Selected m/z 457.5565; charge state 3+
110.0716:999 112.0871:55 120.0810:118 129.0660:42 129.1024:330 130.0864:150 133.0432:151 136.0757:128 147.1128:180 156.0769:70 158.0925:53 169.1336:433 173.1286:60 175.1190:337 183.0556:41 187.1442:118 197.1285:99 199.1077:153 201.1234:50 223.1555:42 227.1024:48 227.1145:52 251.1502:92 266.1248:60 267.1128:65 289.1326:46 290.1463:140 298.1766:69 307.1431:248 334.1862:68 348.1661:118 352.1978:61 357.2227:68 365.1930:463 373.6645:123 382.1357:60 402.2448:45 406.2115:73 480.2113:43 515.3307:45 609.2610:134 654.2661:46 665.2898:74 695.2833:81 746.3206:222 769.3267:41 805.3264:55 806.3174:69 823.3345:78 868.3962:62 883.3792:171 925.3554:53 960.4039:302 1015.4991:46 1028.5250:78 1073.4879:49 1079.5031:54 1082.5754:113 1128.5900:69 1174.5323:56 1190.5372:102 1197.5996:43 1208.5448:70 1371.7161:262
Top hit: PVTLHQC[+57.0215]EVC[+57.0215]K (very high)
Mods: carbamidomethylation on C7 and carbamidomethylation on C10 | Matched intensity: 44% | Cleavages seen: 7 of 10 | Precursor neutral mass: 1369.648 Da | Residues whose order the peaks leave open: P1-V2, H5-Q6, C7-E8
Interpreted peaks:
110.0716 999 immonium H
112.0871 55 unassigned
120.0810 118 unassigned
129.0660 42 unassigned
129.1024 330 y1-H2O+
130.0864 150 y1-NH3+
133.0432 151 immonium C(cam)
136.0757 128 unassigned
147.1128 180 y1+
156.0769 70 unassigned
158.0925 53 unassigned
169.1336 433 a2+
173.1286 60 unassigned
175.1190 337 unassigned
183.0556 41 unassigned
187.1442 118 unassigned
197.1285 99 b2+
199.1077 153 unassigned
201.1234 50 unassigned
223.1555 42 unassigned
227.1024 48 unassigned
227.1145 52 unassigned
251.1502 92 unassigned
266.1248 60 unassigned
267.1128 65 unassigned
289.1326 46 y2-H2O+
290.1463 140 unassigned
298.1766 69 b3+
307.1431 248 y2+
334.1862 68 TLH-H2O internal
348.1661 118 unassigned
352.1978 61 TLH internal
357.2227 68 unassigned
365.1930 463 unassigned
373.6645 123 unassigned
382.1357 60 unassigned
402.2448 45 unassigned
406.2115 73 y3+
480.2113 43 unassigned
515.3307 45 unassigned
609.2610 134 unassigned
654.2661 46 unassigned
665.2898 74 unassigned
695.2833 81 y5+
746.3206 222 unassigned
769.3267 41 unassigned
805.3264 55 y6-H2O+
806.3174 69 y6-NH3+
823.3345 78 unassigned
868.3962 62 unassigned
883.3792 171 unassigned
925.3554 53 unassigned
960.4039 302 y7+
1015.4991 46 unassigned
1028.5250 78 unassigned
1073.4879 49 y8+
1079.5031 54 unassigned
1082.5754 113 unassigned
1128.5900 69 unassigned
1174.5323 56 y9+
1190.5372 102 unassigned
1197.5996 43 unassigned
1208.5448 70 unassigned
1371.7161 262 unassigned

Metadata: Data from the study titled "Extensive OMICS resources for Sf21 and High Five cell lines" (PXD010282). Species listed for the study: Spodoptera frugiperda and Trichoplusia ni. Experimental condition: strain: Sf21; material: cells; extract: tryptic peptides, high pH reversed-phase prefractionated; method: MaxQuant Andromeda peak list, HCD FTMS. The digesting enzyme was trypsin. These are deconvoluted peaks, so an ion of higher charge, the precursor included, can appear at its 1+ m/z.